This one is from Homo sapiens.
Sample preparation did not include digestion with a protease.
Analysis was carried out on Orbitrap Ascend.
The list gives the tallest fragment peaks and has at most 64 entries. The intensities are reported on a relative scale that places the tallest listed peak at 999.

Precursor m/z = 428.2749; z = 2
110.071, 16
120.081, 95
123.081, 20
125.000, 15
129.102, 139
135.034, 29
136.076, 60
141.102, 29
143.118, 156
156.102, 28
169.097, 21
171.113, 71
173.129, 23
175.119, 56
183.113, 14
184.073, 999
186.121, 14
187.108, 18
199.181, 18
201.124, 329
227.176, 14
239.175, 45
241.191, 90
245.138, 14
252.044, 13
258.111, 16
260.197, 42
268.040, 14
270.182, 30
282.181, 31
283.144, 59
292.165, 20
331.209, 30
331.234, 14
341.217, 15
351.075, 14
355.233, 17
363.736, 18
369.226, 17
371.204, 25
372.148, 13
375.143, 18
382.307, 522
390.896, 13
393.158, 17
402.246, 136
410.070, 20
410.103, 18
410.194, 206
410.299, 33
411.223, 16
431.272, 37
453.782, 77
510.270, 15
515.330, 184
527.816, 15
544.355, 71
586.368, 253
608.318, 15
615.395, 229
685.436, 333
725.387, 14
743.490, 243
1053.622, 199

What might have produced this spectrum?
AVVALAVGR - confident, 99%

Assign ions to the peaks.
a_2 at 143.118; b_2 at 171.113; y_1 at 175.119; b_3 at 270.182; y_3 at 331.209; b_4 at 341.217; int. VALA at 355.233; y_4 at 402.246; y_5 at 515.330; y_6 at 586.368; y_7 at 685.436
Probably mixed in: DIFYKAIQKR/3 at m/z 427.92, with y_3 at 431.272; y_4 at 544.355; y_5 at 615.395; y_6 at 743.490; y_8 at 1053.622